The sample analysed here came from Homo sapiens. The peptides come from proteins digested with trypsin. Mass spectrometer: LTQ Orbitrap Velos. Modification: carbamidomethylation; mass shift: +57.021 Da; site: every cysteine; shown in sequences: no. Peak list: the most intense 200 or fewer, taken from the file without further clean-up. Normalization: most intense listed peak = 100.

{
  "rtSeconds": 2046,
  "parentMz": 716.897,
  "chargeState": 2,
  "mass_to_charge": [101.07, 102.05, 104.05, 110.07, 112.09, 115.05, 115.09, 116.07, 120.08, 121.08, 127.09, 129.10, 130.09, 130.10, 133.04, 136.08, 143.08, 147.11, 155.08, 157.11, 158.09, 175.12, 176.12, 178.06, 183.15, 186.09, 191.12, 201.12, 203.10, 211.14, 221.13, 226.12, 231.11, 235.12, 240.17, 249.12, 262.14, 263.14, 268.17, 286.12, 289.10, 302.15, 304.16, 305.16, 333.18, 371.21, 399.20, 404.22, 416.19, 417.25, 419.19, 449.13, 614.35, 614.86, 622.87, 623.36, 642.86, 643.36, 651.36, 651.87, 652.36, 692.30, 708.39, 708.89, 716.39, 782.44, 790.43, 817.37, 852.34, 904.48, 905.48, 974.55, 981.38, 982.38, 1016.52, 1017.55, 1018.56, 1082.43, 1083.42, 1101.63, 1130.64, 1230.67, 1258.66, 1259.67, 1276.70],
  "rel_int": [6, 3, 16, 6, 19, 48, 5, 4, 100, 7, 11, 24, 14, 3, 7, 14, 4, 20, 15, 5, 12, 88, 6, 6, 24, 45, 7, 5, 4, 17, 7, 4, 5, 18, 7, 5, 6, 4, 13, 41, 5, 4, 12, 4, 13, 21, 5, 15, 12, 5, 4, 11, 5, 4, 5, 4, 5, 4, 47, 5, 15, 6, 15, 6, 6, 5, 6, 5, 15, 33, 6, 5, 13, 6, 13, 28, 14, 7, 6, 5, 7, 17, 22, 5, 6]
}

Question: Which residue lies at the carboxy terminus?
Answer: Arginine, written R.

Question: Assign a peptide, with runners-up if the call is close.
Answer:
1) MGPLINRPHLER: very strong

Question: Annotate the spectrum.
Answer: imm. E 102.05, imm. M 104.05, imm. H 110.07, imm. R-NH3 112.09, y1-H2O 157.11, y1-NH3 158.09, y1 175.12, y1 isotope 176.12, internal-GPL 268.17, b3 286.12, y2 304.16, y2 isotope 305.16, a4 371.21, b4 399.20, y3 417.25, y10-NH3++ 614.35, y10-NH3++ isotope 614.86, y10++ 622.87, y10++ isotope 623.36, y11-NH3++ 642.86, y11-NH3++ isotope 643.36, y5 651.36, y5 isotope 652.36, p-NH3++ 708.39, p-NH3++ isotope 708.89, b7 782.44, y6-NH3 790.43, y7-NH3 904.48, y7-NH3 isotope 905.48, b9 1016.52, y8-NH3 1017.55, y8-NH3 isotope 1018.56, y9-NH3 1130.64, a11 1230.67, b11 1258.66, b11 isotope 1259.67

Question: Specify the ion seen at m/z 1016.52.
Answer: mz=1016.52; ion=b9; description=the first 9 residues (MGPLINRPH), charge 1+

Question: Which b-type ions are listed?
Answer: b3, b4, b7, b9 and b11.